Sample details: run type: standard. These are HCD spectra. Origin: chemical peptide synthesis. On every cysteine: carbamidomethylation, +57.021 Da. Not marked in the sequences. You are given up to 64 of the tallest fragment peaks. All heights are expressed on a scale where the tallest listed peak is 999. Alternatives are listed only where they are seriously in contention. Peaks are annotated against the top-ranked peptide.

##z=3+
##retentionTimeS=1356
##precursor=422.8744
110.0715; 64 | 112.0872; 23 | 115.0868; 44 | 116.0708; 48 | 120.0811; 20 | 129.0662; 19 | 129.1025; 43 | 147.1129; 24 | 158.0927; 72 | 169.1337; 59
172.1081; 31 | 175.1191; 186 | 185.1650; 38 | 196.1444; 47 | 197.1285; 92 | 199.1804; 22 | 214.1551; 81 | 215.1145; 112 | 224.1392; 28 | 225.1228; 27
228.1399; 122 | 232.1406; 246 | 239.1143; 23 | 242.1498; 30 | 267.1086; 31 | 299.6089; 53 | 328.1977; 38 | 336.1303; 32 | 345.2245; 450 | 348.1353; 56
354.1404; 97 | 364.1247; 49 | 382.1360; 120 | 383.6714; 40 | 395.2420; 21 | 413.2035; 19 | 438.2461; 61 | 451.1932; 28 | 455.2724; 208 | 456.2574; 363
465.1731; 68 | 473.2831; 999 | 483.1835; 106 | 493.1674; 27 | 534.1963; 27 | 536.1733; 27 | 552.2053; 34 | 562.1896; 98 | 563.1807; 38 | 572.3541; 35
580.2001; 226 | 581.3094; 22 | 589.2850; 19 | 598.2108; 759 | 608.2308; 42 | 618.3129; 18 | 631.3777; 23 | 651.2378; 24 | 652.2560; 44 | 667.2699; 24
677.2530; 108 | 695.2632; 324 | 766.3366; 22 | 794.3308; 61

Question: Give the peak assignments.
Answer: 175.1191 = y1; 232.1406 = y2; 345.2245 = y3; 473.2831 = y4; 572.3541 = y5; 382.1360 = b3; 483.1835 = b4; 598.2108 = b5; 299.6089 = b5++; 695.2632 = b6; 348.1353 = b6++; 794.3308 = b7; 158.0927 = y1-NH3; 215.1145 = y2-NH3; 328.1977 = y3-NH3; 455.2724 = y4-H2O; 456.2574 = y4-NH3; 364.1247 = b3-H2O; 465.1731 = b4-H2O; 580.2001 = b5-H2O; 677.2530 = b6-H2O; 354.1404 = a3; 667.2699 = a6; 766.3366 = a7; 169.1337 = internal PV-CO; 197.1285 = internal PV; 214.1551 = internal QI-CO; 239.1143 = internal HT; 242.1498 = internal QI; 267.1086 = internal EH; 413.2035 = internal TDPV; 451.1932 = internal HTDP; 110.0715 = immonium H; 112.0872 = immonium R-NH3

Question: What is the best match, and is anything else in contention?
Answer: DEHTDPVQIGR (99%)

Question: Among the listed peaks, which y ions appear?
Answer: y1, y2, y3, y4 and y5.